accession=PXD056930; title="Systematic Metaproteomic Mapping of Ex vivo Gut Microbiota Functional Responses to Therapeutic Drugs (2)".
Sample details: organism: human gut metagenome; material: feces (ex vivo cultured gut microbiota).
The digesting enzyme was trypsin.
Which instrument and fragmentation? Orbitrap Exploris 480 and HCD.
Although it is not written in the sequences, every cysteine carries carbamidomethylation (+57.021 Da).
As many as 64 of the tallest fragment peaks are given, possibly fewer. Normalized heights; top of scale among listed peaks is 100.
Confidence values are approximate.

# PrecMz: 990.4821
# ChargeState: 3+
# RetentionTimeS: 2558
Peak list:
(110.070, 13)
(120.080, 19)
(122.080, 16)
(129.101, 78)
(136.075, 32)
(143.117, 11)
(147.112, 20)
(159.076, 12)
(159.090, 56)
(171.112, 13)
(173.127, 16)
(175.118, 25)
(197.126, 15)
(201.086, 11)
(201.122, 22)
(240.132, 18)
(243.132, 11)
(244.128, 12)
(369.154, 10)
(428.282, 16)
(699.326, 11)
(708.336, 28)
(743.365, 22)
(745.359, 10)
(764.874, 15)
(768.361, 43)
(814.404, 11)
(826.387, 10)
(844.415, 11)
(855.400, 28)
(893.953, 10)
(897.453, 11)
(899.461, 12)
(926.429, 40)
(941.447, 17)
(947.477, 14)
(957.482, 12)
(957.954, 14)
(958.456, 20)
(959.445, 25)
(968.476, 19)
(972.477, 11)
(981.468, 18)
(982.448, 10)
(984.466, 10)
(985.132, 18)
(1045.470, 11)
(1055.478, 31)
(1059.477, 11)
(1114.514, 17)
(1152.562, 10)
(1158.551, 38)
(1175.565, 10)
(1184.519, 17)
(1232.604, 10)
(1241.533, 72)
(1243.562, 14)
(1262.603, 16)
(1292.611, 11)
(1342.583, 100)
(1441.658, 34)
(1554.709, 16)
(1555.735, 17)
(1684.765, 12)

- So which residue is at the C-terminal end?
  Arginine (R)

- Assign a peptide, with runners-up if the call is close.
  EAWDKLTDAQKELVTGEEASPEYFGR (confident, 99%)

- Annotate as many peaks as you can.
  y1 at 175.118, y6 at 768.361, y7 at 855.400, y8 at 926.429, y9 at 1055.478, y10 at 1184.519, y11 at 1241.533, y12 at 1342.583, y13 at 1441.658, y14 at 1554.709, b2 at 201.086, b6 at 743.365, b7 at 844.415, b8 at 959.445, b10 at 1158.551, b12++ at 708.336, b13++ at 764.874, b14++ at 814.404, b17++ at 957.954, y16-H2O++ at 897.453, b3-H2O at 369.154, b8-H2O at 941.447, b12-H2O++ at 699.326, prec-H2O+++ at 984.466, int. TG at 159.076, int. VT-CO at 173.127, int. VT at 201.122, int. EL at 243.132, int. DK at 244.128, imm F at 120.080, imm Y at 136.075, imm W at 159.090, b17++ M+1 at 958.456

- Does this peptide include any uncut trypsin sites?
  2 missed: after K5 and K11.

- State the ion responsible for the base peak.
  The peak at m/z 1342.583 is y12: the last 12 residues (TGEEASPEYFGR), charge 1+.

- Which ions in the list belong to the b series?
  b2, b6, b7, b8, b10, b12, b13, b14 and b17.